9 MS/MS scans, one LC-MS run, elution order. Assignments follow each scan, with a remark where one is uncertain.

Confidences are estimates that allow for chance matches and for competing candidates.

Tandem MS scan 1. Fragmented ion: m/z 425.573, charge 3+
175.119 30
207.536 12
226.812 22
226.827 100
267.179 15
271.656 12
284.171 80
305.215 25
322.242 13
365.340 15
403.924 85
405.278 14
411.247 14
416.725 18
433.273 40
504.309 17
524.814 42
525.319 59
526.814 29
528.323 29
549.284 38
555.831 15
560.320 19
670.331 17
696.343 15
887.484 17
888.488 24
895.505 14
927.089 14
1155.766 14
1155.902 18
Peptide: none found

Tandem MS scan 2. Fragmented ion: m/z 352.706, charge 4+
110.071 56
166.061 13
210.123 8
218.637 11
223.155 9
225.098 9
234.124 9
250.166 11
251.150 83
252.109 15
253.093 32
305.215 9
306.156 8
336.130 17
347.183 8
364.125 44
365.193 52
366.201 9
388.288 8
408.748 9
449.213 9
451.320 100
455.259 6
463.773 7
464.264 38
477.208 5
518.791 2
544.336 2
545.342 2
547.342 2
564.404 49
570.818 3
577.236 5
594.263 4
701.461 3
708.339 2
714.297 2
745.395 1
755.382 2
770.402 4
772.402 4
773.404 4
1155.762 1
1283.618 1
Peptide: none found

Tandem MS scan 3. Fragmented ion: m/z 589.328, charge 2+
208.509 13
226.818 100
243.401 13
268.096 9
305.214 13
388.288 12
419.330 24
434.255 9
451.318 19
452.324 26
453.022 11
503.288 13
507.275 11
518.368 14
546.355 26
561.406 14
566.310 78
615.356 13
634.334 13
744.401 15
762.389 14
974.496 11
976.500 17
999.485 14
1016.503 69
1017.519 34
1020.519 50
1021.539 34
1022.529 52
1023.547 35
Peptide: (tmtpro)-EEAQQLR
Match confidence: moderate, 70%
Assignments: 615.36 -> y5, 744.40 -> y6, 434.26 -> b1, 634.33 -> b3, 762.39 -> b4, 305.21 -> cleaved tag

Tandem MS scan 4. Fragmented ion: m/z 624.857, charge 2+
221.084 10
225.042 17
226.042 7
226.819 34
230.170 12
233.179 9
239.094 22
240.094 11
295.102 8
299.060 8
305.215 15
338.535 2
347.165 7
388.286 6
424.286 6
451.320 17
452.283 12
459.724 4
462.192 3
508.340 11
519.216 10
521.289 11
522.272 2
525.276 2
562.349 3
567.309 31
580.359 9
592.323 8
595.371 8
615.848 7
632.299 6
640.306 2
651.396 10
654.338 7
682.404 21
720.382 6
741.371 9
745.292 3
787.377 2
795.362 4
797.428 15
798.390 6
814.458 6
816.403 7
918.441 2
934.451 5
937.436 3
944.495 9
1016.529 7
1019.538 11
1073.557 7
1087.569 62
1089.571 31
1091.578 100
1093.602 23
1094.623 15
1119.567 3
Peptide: not identified

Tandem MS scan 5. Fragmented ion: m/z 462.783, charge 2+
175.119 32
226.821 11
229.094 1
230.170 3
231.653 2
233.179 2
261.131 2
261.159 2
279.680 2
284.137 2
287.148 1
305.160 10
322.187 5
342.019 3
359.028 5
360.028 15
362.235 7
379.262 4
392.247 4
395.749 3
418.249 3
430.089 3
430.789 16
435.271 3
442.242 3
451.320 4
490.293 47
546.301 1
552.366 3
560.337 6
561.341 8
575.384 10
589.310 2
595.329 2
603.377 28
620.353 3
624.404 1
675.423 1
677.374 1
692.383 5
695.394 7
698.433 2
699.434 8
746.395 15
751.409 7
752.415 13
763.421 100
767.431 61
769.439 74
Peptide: no peptide assigned

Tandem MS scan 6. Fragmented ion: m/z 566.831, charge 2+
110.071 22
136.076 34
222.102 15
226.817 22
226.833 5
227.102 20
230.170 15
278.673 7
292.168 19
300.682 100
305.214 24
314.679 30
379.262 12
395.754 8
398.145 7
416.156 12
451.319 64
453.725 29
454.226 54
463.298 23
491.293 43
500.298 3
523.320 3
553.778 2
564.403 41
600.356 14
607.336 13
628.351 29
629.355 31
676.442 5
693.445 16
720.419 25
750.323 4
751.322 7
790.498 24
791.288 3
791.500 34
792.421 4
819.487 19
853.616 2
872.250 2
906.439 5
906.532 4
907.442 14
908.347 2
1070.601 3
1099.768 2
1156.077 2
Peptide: no peptide assigned

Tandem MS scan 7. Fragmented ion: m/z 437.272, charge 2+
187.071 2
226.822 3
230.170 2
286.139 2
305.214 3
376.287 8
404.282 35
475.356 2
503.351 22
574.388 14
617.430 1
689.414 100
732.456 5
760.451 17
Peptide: no peptide assigned

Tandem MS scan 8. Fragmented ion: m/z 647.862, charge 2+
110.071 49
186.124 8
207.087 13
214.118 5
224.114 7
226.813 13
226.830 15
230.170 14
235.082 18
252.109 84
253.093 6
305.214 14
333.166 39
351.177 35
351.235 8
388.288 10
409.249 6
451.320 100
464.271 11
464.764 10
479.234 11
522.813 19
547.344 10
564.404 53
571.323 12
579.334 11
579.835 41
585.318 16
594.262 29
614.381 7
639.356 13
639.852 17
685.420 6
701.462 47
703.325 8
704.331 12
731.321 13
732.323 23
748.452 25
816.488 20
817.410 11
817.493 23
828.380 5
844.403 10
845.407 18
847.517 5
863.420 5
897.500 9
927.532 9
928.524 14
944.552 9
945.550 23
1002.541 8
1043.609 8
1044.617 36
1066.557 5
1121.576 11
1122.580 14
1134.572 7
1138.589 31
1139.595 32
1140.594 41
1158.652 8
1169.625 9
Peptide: no confident match

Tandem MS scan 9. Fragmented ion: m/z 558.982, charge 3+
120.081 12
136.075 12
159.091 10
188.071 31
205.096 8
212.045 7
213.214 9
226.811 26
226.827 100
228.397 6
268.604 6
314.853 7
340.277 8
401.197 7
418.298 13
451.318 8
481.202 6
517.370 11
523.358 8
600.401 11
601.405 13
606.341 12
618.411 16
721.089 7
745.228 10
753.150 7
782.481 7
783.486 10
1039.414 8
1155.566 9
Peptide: no confident match

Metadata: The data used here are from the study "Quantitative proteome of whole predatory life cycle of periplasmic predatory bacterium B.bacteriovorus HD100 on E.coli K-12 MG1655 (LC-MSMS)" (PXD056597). The biological material was derived from Bdellovibrio bacteriovorus HD100. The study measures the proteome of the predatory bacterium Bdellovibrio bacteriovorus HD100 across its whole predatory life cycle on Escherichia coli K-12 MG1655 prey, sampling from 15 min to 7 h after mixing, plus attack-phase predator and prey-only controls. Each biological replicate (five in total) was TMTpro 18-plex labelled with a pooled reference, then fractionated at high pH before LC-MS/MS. The sample: strain: HD100 and K-12 MG1655; material: cell pellet; genotype: wild type; medium: Ca/HEPES buffer. Proteins were proteolysed with trypsin. Acquired on Orbitrap Fusion Lumos.